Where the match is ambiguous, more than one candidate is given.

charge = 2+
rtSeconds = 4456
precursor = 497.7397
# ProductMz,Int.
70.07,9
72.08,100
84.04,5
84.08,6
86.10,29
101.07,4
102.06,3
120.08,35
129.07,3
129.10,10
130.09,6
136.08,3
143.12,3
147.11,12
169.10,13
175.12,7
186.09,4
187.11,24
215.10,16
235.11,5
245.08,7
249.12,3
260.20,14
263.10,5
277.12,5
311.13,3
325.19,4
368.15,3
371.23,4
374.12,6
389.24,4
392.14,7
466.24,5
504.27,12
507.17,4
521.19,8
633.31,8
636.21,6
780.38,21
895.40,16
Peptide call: VDFEDEIK [99%]
Modifications: none
Elemental formula: C44H67N9O17
Share of listed intensity explained: 85%
Bond coverage: 7 of 7
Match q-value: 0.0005
Organism: Mus musculus
Neutral mass: 993.465 Da
Fragment ions: 147.11 = y1 +K, 260.20 = y2 +I, 389.24 = y3 +E, 504.27 = y4 +D, 633.31 = y5 +E, 780.38 = y6 +F, 895.40 = y7 +D, 215.10 = b2 +VD, 129.10 = y1-H2O, 130.09 = y1-NH3, 371.23 = y3-H2O, 187.11 = a2, 235.11 = DF-CO internal, 245.08 = ED internal, 249.12 = FE-CO internal, 263.10 = DF internal, 277.12 = FE internal, 374.12 = EDE internal, 392.14 = DFE internal, 507.17 = DFED internal, 521.19 = FEDE internal, 72.08 = immonium V, 84.04 = immonium E-H2O, 84.08 = immonium K-NH3, 86.10 = immonium L/I, 102.06 = immonium E, 120.08 = immonium F

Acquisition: Taxon: Mus musculus. Sample conditions: strain: Pkd1 flox/flox; Pax8rtTA; TetOCre; material: primary kidney cell culture; extract: anti-Anks3 immunoprecipitate, 75 kDa gel band. Digestion of the proteins employed trypsin. Acquired on Q Exactive Plus.